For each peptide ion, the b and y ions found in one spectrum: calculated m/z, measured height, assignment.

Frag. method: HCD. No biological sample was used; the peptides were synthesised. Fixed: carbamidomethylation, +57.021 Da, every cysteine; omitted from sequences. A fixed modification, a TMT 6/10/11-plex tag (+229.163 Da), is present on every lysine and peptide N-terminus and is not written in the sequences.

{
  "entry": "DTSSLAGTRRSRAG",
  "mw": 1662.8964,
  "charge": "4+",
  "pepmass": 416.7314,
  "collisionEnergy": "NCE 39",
  "x": [147.076, 303.178, 311.178, 345.197, 348.872, 351.710, 377.883, 390.210, 430.744, 440.576, 446.245, 466.263, 522.805, 533.277, 546.311, 566.321, 609.837, 620.309, 733.393],
  "RelativeIntensity": [9.80, 9.80, 13.72, 96.09, 7.84, 5.88, 17.65, 17.65, 33.33, 7.84, 100.00, 94.14, 31.37, 92.14, 9.80, 35.30, 9.80, 98.05, 7.84],
  "assignment": ["y2", "y3", "y9 3+", "b1", "y10 3+", "y6 2+", "y11 3+", "y4", "y8 2+", "y13 3+", "b2", "y9 2+", "y10 2+", "b3", "y5", "y11 2+", "y12 2+", "b4", "b5"]
}

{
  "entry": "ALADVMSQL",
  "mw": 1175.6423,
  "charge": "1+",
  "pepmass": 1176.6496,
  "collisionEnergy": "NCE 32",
  "x": [301.207, 347.193, 414.291, 485.328, 600.355, 699.424, 830.464, 917.496, 1045.555],
  "RelativeIntensity": [20.00, 1.00, 23.00, 17.00, 100.00, 46.00, 29.00, 14.00, 8.00],
  "assignment": ["b1", "y3", "b2", "b3", "b4", "b5", "b6", "b7", "b8"]
}

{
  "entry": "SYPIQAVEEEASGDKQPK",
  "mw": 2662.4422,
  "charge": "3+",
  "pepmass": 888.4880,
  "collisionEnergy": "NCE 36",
  "x": [317.202, 376.276, 473.328, 479.826, 480.266, 565.850, 577.318, 601.387, 609.366, 644.885, 690.402, 709.406, 773.927, 818.461, 838.449, 889.498, 923.502, 958.645, 987.531, 988.567, 1032.038, 1044.073, 1092.599, 1096.068, 1117.609, 1130.693, 1174.131, 1246.652, 1288.763, 1375.694, 1446.731, 1546.848, 1675.890, 1705.812],
  "RelativeIntensity": [35.01, 36.01, 58.01, 56.01, 41.99, 6.00, 4.00, 9.00, 12.00, 13.00, 20.00, 9.00, 7.00, 18.99, 13.00, 100.00, 8.00, 11.00, 6.00, 18.01, 5.00, 4.00, 29.00, 15.00, 7.00, 9.00, 4.00, 15.00, 8.00, 6.00, 4.00, 5.00, 6.00, 8.00],
  "assignment": ["b1", "y1", "y2", "y4 2+", "b2", "y6 2+", "b3", "y3", "y7 2+", "y8 2+", "b4", "y9 2+", "y10 2+", "b5", "y11 2+", "b6", "y13 2+", "y4", "y14 2+", "b7", "b15 2+", "y15 2+", "y16 2+", "b16 2+", "b8", "y6", "y17 2+", "b9", "y8", "b10", "b11", "y10", "y11", "b14"]
}

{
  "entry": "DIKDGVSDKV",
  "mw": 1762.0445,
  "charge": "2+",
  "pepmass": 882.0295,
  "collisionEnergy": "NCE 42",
  "x": [345.197, 458.281, 475.344, 590.371, 644.861, 653.393, 677.403, 709.935, 815.539, 833.493, 930.566, 948.520, 987.588, 1086.656, 1288.715, 1305.778],
  "RelativeIntensity": [75.00, 17.00, 100.00, 10.00, 9.00, 10.00, 22.00, 18.01, 18.99, 52.00, 66.99, 14.00, 16.00, 6.00, 29.00, 9.00],
  "assignment": ["b1", "b2", "y2", "y3", "b8 2+", "y8 2+", "y4", "y9 2+", "b3", "y6", "b4", "y7", "b5", "b6", "b8", "y8"]
}

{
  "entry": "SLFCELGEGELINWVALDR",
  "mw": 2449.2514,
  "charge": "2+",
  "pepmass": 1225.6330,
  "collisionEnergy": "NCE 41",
  "x": [175.119, 290.146, 317.202, 403.230, 430.286, 474.267, 573.336, 577.355, 737.385, 759.415, 857.444, 866.428, 873.458, 979.512, 986.542, 1036.533, 1099.626, 1165.576, 1222.598, 1228.668, 1285.690, 1351.640, 1414.733, 1464.724, 1471.754, 1584.838, 1713.881, 1873.911],
  "RelativeIntensity": [68.99, 8.00, 100.00, 6.00, 60.99, 16.00, 9.00, 39.99, 28.00, 10.00, 3.00, 48.00, 8.00, 20.00, 5.00, 12.00, 8.00, 10.00, 7.00, 2.00, 10.00, 15.00, 1.00, 4.00, 6.00, 4.00, 1.00, 2.00],
  "assignment": ["y1", "y2", "b1", "y3", "b2", "y4", "y5", "b3", "b4", "y6", "y15 2+", "b5", "y7", "b6", "y8", "b7", "y9", "b8", "b9", "y10", "y11", "b10", "y12", "b11", "y13", "y14", "y15", "y16"]
}